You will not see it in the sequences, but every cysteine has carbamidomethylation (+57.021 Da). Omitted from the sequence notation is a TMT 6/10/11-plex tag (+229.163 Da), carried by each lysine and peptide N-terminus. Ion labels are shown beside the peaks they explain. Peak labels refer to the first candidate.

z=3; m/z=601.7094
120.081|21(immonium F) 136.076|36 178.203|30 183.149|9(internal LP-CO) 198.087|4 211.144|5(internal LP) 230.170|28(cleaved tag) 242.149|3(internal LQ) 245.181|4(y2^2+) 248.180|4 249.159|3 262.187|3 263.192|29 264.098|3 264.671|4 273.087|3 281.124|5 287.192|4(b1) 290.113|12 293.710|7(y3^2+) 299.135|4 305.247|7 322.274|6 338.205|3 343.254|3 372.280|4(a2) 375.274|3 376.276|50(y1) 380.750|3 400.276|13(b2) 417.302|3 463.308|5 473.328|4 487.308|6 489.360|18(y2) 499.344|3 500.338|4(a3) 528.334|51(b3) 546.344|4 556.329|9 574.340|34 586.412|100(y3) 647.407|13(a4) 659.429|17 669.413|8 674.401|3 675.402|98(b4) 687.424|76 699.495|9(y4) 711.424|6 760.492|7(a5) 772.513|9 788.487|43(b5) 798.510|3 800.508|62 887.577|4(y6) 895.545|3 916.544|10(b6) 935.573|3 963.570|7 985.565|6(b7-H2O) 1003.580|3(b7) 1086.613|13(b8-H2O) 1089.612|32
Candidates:
1) GLQFIQSTLPLK (confidence 0.99)
Calculated monoisotopic mass: 1802.1072 Da; Intensity explained: 53%; Cleavages seen: 11 of 11; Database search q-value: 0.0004; Taxon: Mus musculus; Measured neutral mass: 1802.106 Da

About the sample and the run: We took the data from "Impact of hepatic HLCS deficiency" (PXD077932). Organism of origin: Mus musculus. Sample details: run type: fraction series; material: liver; genotype: Hlcs floxed; time: 24 h fasted; tmt mix: eGFP-injected control and iCre-injected Hlcs liver knockout; fraction: 24. Enzyme: trypsin. Which instrument and fragmentation? Orbitrap Fusion Lumos and HCD.